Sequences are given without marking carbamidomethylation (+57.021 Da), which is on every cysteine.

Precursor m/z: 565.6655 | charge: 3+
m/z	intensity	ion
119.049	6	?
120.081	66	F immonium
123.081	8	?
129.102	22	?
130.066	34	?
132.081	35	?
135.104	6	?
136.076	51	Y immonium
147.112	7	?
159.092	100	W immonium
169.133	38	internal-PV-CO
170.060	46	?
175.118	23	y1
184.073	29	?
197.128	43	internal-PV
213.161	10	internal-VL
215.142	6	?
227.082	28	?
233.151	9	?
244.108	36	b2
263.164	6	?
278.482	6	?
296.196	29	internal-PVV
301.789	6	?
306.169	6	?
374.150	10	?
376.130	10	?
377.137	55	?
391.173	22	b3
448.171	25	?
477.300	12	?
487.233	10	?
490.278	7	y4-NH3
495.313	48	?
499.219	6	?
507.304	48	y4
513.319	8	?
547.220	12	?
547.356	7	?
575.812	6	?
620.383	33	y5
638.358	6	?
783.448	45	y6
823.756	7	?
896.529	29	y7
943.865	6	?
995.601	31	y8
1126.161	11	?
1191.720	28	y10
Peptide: WGFIPVVLYLGFKR
Posterior probability: 99%
Alternative assignments: nothing close
Formula: C87H127N19O16; Calculated monoisotopic mass: 1693.9708 Da; Intensity explained: 56%; Bond coverage: 9 of 13; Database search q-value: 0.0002; Neutral mass: 1693.975 Da

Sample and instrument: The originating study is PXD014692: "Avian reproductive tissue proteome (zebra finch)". In terms of species, the sample is from Taeniopygia guttata. Conditions of this sample: run type: fraction series; extract: RIPA buffer protein extract, SDS-PAGE in-gel tryptic digest. Peptides were generated by digestion with trypsin. MS/MS on Q Exactive, fragmentation by HCD.